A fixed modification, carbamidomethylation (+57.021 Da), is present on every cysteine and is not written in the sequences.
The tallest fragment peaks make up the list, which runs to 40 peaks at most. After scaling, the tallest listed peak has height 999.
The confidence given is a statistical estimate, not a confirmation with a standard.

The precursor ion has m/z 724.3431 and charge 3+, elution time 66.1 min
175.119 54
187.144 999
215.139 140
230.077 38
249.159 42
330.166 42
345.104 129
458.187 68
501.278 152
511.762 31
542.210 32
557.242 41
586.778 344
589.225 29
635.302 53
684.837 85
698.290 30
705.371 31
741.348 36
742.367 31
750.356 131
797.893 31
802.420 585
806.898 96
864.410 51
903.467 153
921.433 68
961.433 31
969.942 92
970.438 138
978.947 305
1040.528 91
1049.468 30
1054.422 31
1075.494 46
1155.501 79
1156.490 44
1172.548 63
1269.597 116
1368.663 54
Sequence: TIDNDLMVNDHTPGFPSAAR, probability 0.99
Chemical formula: C92H143N27O32S
Error: -1.8 ppm
Explained intensity: 82%
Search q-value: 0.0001
Measured neutral mass: 2170.007 Da
Fragment annotation: y1 = 175.119 | a2 = 187.144 | b2 = 215.139 | int. DN = 230.077 | b3 = 330.166 | int. DND = 345.104 | int. IDND = 458.187 | y5 = 501.278 | y10-H2O^2 = 511.762 | b5-NH3 = 542.210 | y12^2 = 635.302 | y13^2 = 684.837 | y7 = 705.371 | y14-H2O^2 = 741.348 | y14^2 = 750.356 | y15-H2O^2 = 797.893 | y8 = 802.420 | y15^2 = 806.898 | y16^2 = 864.410 | y9 = 903.467 | y17^2 = 921.433 | y18-H2O^2 = 969.942 | y18-NH3^2 = 970.438 | y18^2 = 978.947 | y10 = 1040.528 | y12 = 1269.597 | y13 = 1368.663

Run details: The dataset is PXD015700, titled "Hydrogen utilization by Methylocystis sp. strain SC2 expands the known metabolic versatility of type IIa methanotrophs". Sample organism: Methylocystis hydrogenophila. Sample conditions: strain: SC2; material: cells. enzyme=trypsin. The spectra were recorded on Q Exactive.